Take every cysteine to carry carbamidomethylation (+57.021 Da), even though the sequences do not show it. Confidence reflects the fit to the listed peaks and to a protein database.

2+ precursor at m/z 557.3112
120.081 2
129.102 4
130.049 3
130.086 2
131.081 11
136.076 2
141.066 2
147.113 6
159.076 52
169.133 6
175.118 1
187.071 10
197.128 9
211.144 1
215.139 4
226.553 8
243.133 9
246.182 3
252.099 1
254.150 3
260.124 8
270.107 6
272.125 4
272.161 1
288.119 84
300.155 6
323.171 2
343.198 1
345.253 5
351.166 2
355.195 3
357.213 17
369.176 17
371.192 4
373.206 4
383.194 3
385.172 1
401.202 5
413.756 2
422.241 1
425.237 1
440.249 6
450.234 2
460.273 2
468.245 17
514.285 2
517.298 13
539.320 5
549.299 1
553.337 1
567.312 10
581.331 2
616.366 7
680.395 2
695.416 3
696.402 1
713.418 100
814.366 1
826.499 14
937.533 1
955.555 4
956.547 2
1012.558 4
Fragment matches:
147.113	y(1)
246.182	y(2)
345.253	y(3)
460.273	y(4)
517.298	y(5)
616.366	y(6)
713.418	y(7)
357.213	y(7)^2
826.499	y(8)
413.756	y(8)^2
955.555	y(9)
1012.558	y(10)
159.076	b(2)
288.119	b(3)
401.202	b(4)
129.102	y(1)-H2O
130.086	y(1)-NH3
695.416	y(7)-H2O
937.533	y(9)-H2O
141.066	b(2)-H2O
270.107	b(3)-H2O
383.194	b(4)-H2O
131.081	a(2)
260.124	a(3)
373.206	a(4)
169.133	internal PV-CO
187.071	internal GE
197.128	internal PV
211.144	internal LP
215.139	internal EL-CO
243.133	internal EL
254.150	internal PVG
272.125	internal VGD
300.155	internal GEL
369.176	internal PVGD
371.192	internal VGDV
468.245	internal PVGDV
567.312	internal PVGDVV
Possible peptides:
- TGELPVGDVVK | 99%
Mods: none | Calculated monoisotopic mass: 1112.6077 Da | Error: +0.1 ppm | Explained intensity: 90% | Bonds covered: 10 of 10 | Source protein: Probable butyrate kinase (buk, A0ABX5QPS0) | Residues: 215-225 | Species: Fervidobacterium changbaicum | Measured neutral mass: 1112.608 Da

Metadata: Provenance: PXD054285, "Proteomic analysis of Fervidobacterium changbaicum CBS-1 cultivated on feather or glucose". organism=Fervidobacterium changbaicum. Recorded for this sample: strain: CBS-1; genome: CP026721. Peptides were generated by digestion with trypsin. The peptides were measured on Orbitrap Exploris 480.